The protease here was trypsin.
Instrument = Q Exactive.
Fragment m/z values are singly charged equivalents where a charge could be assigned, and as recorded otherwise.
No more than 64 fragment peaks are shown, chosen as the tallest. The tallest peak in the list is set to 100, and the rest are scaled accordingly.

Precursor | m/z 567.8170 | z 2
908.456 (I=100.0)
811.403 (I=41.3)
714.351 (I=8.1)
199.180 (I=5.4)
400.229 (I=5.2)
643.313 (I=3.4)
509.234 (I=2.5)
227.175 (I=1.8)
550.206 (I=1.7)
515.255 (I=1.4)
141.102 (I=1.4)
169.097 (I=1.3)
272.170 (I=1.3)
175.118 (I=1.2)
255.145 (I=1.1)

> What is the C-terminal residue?
R, arginine.

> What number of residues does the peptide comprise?
Length: 10 residues.

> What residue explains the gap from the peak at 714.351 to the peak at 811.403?
Observed 97.052, residue mass 97.053, matched to proline (P).

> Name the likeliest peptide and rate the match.
LLPPAQDQPR (very strong, 99%)

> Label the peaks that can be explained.
141.10	internal-PA-CO
169.10	internal-PA
175.12	y1
199.18	a2
227.18	b2
255.15	y2-NH3
272.17	y2
400.23	y3
509.23	internal-PPAQD
515.26	y4
643.31	y5
714.35	y6
811.40	y7
908.46	y8

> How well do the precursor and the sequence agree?
Calculated m/z: 567.8169; error: +0.1 ppm.

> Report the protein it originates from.
Serine/arginine repetitive matrix protein 2 (SRRM2, Q9UQ35), residues 2439 to 2448.

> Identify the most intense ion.
What appears at m/z 908.456 is y8, namely the last 8 residues (PPAQDQPR), charge 1+.

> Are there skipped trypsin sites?
Count: 0.